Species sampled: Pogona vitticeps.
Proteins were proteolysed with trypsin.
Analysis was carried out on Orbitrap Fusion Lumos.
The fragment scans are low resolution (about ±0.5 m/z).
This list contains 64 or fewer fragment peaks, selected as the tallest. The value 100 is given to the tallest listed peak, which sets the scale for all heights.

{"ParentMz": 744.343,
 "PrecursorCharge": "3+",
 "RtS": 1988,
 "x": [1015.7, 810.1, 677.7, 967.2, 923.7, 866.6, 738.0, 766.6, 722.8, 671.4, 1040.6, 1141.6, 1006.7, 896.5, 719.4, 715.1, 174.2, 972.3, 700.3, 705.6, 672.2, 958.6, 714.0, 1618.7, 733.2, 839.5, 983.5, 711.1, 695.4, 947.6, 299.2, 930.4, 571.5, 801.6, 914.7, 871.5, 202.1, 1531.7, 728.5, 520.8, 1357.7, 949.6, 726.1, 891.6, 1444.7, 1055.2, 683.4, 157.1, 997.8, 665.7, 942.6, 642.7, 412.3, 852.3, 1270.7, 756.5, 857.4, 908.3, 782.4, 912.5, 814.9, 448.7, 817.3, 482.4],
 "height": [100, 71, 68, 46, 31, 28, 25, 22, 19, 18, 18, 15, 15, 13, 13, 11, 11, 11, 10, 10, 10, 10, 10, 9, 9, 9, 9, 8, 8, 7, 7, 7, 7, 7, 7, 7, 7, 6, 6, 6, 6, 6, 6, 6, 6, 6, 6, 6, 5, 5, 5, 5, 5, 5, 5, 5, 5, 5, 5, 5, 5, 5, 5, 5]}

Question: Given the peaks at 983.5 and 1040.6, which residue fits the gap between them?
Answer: gap=57.1; residue=glycine (G); residue mass=57.0

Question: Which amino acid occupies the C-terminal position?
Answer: K, that is, lysine.

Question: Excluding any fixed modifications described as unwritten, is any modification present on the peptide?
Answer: None.

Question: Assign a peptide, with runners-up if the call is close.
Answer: NSPSNLSSSSETGSGGSTYRQK (high, 99%)

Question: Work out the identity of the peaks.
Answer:
* 695.4 = y5
* 782.4 = y6 +S
* 839.5 = y7 +G
* 896.5 = y8 +G
* 448.7 = y8++
* 983.5 = y9 +S
* 1040.6 = y10 +G
* 520.8 = y10++
* 1141.6 = y11 +T
* 571.5 = y11++
* 1270.7 = y12 +E
* 1357.7 = y13 +S
* 1444.7 = y14 +S
* 722.8 = y14++
* 1531.7 = y15 +S
* 766.6 = y15++
* 1618.7 = y16 +S
* 810.1 = y16++
* 866.6 = y17++ +L
* 923.7 = y18++ +N
* 967.2 = y19++ +S
* 1015.7 = y20++ +P
* 677.7 = y20+++
* 202.1 = b2 +NS
* 299.2 = b3 +P
* 700.3 = b7
* 714.0 = y14-H2O++
* 1006.7 = y20-H2O++
* 683.4 = b7-NH3
* 174.2 = a2

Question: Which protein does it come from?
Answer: Signal-induced proliferation-associated 1-like protein 1 (SIPA1L1, A0A6J0TD81), residues 1147 to 1168.